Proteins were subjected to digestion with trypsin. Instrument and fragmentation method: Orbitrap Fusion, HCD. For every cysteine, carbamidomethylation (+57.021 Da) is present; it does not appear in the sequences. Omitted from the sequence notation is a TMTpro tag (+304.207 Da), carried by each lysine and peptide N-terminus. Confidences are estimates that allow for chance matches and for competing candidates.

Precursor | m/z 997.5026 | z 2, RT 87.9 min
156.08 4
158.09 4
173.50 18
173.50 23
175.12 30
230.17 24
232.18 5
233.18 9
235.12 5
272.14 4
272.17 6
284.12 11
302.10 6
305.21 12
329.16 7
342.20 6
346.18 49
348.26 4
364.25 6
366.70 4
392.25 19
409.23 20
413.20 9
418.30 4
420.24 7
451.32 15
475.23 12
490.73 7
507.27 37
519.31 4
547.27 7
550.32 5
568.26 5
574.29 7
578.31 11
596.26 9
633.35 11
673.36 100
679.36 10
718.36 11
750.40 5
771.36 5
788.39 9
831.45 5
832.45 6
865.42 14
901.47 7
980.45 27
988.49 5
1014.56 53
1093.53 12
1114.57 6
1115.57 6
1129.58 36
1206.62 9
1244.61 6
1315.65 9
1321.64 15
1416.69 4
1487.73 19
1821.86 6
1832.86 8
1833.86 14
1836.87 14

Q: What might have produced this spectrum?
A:
1. SDATADDLIDVVEGNR (99%)

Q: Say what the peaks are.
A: y1-NH3+ = 158.09, y1+ = 175.12, y2-NH3+ = 272.14, internal ADD = 302.10, cleaved tag = 305.21, y3-NH3+ = 329.16, internal DLI = 342.20, y3+ = 346.18, a1+ = 364.25, b1+ = 392.25, y4+ = 475.23, b2+ = 507.27, a3+ = 550.32, y5+ = 574.29, b3+ = 578.31, y6+ = 673.36, b4+ = 679.36, b5+ = 750.40, y7-NH3+ = 771.36, y7+ = 788.39, b6+ = 865.42, y8+ = 901.47, b7+ = 980.45, prec-H2O++ = 988.49, y9+ = 1014.56, b8+ = 1093.53, y10+ = 1129.58, b9+ = 1206.62, y11+ = 1244.61, y12+ = 1315.65, b10+ = 1321.64, y13+ = 1416.69, y14+ = 1487.73

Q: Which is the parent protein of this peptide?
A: Developmentally-regulated GTP-binding protein 1 (Drg1, Q5I0F0), residues 223 to 238.

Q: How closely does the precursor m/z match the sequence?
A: The theoretical value, m/z 997.5035, yields a relative error of -0.9 ppm.

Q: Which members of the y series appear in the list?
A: y1, y3, y4, y5, y6, y7, y8, y9, y10, y11, y12, y13 and y14.